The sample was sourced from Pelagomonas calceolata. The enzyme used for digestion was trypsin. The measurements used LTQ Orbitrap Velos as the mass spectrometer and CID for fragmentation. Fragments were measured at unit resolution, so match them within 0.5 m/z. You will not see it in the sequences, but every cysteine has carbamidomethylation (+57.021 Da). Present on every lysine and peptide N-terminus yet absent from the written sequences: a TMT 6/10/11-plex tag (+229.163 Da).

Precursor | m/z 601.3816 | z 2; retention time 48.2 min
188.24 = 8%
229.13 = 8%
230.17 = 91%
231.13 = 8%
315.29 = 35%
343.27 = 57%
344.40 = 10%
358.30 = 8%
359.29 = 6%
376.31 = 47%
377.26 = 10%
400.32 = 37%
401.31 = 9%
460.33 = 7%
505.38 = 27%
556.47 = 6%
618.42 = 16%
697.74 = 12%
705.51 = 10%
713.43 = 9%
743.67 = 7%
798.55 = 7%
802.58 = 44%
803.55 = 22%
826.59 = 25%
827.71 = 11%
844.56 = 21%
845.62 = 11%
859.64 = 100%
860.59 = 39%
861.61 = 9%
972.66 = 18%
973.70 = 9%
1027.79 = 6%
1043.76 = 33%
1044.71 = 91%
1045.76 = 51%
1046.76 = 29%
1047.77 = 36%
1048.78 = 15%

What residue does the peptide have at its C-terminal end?
It is lysine (K).

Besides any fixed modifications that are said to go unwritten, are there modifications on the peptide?
No, none.

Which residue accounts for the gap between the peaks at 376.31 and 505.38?
The distance between the peaks is 129.07, which fits the residue mass of glutamate (E), 129.04.

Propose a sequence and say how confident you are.
LGPSLEK
Probability correct: 99%

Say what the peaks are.
376.31 (y1); 505.38 (y2); 618.42 (y3); 705.51 (y4); 802.58 (y5); 859.64 (y6); 343.27 (b1); 400.32 (b2); 826.59 (b6); 358.30 (y1-H2O); 315.29 (a1); 556.47 (a4); 798.55 (a6); 377.26 (y1 iso1); 401.31 (b2 iso1); 803.55 (y5 iso1); 827.71 (b6 iso1); 860.59 (y6 iso1)

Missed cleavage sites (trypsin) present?
Zero missed sites.

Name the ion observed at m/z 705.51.
Peak m/z 705.51 -> y4: the last 4 residues (SLEK), charge 1+.

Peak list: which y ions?
y1, y2, y3, y4, y5 and y6.

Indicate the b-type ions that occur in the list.
b1, b2 and b6.